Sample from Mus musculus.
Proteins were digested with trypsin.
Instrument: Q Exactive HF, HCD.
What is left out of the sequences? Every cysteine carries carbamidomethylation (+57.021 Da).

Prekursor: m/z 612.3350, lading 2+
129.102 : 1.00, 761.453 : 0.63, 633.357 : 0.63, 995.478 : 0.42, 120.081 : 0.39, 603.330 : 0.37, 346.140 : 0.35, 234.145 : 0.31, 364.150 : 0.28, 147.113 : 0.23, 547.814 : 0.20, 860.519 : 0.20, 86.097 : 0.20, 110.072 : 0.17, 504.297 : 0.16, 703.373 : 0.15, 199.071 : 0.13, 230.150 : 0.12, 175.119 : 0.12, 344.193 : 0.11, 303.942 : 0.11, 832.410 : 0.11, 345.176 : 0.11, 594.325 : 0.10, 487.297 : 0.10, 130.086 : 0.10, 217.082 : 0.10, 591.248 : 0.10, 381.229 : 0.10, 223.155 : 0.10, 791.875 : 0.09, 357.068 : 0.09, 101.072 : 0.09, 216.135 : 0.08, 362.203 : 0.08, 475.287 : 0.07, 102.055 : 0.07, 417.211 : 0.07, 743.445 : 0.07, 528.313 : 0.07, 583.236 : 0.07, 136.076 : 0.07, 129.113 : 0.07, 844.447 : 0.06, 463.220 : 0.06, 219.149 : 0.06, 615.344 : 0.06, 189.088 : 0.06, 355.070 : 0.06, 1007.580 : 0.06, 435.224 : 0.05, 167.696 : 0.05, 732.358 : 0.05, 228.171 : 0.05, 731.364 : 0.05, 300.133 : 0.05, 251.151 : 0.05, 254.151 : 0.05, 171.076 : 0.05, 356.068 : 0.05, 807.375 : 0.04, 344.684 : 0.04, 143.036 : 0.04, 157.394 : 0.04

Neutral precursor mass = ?
The calculation (m/z − 1.00728) × 2 returns 1222.655 Da.

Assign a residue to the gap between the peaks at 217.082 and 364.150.
The distance between the peaks is 147.068, which fits the residue mass of phenylalanine (F), 147.068.

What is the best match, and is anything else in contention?
ESFVKGTIQSK, probability 99%

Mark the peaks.
y1-H2O at 129.102, y7 at 761.453, y6 at 633.357, imm(F) at 120.081, precursor-H2O++ at 603.330, b3-H2O at 346.140, y2 at 234.145, b3 at 364.150, y1 at 147.113, y10++ at 547.814, y8 at 860.519, imm(L/I) at 86.097, y9++ at 504.297, b2-H2O at 199.071, y3-H2O at 344.193, y3-NH3 at 345.176, y1-NH3 at 130.086, b2 at 217.082, y7++ at 381.229, imm(Q) at 101.072, y2-H2O at 216.135, y3 at 362.203, y4 at 475.287, a1 at 102.055, y7-H2O at 743.445, b4 at 463.220, y6-H2O at 615.344, a2 at 189.088, y9 at 1007.580, a4 at 435.224, b7-NH3 at 732.358, int. VK at 228.171